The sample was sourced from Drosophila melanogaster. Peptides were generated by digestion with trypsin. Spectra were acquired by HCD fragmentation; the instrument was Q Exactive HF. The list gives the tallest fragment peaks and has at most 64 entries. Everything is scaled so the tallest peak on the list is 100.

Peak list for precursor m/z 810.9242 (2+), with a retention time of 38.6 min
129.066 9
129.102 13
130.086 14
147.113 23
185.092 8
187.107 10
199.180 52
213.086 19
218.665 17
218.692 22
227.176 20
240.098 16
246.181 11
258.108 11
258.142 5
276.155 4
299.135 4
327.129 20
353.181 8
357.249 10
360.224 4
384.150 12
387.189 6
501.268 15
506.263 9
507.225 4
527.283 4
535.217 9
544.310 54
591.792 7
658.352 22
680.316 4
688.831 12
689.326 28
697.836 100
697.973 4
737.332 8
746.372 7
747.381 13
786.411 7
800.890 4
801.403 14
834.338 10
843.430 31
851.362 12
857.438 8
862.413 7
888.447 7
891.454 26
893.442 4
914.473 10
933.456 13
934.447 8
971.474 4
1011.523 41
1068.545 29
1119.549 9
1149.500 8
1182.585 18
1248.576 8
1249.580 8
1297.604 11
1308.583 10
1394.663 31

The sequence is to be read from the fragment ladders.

The precursor ion (m/z 810.9242, charge 2+) has a neutral mass of 1619.834 Da.

Reading the y ions from the C-terminus, with water plus a proton (19.018) as the start:
y1 147.113: +128.095 = K
y2 246.181: +99.068 = V
y3 360.224: +114.043 = N
y5 544.310: +184.086 = a gap that may be P + S (this step gives no order)
y6 658.352: +114.042 = N
y7 786.411: +128.059 = Q
y8 843.430: +57.019 = G
y9 914.473: +71.043 = A
y10 1011.523: +97.050 = P
y11 1068.545: +57.022 = G
y12 1182.585: +114.040 = N
y13 1297.604: +115.019 = D
y14 1394.663: +97.059 = P
Delta mass, final y ion to intact peptide (MH+): 226.18 = possibly L/I + L/I

These steps get as far as [gap 226.18]PDNGPAGQN[gap 184.086]NVK, leaving the gaps open.

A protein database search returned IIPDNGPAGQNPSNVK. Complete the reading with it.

II accounts for the 226.18 gap (calc. 226.168).
PS accounts for the 184.086 gap (calc. 184.085).
The peptide's calculated mass is 1619.827 Da.

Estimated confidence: 99%
Annotation:
147.113 → y1
246.181 → y2
360.224 → y3
544.310 → y5
658.352 → y6
786.411 → y7
843.430 → y8
914.473 → y9
1011.523 → y10
506.263 → y10(2+)
1068.545 → y11
1182.585 → y12
591.792 → y12(2+)
1297.604 → y13
1394.663 → y14
697.836 → y14(2+)
227.176 → b2
129.102 → y1-H2O
130.086 → y1-NH3
527.283 → y5-NH3
688.831 → y14-H2O(2+)
689.326 → y14-NH3(2+)
199.180 → a2
129.066 → internal-AG
185.092 → internal-PS
213.086 → internal-PD
299.135 → internal-NPS
327.129 → internal-PDN
384.150 → internal-PDNG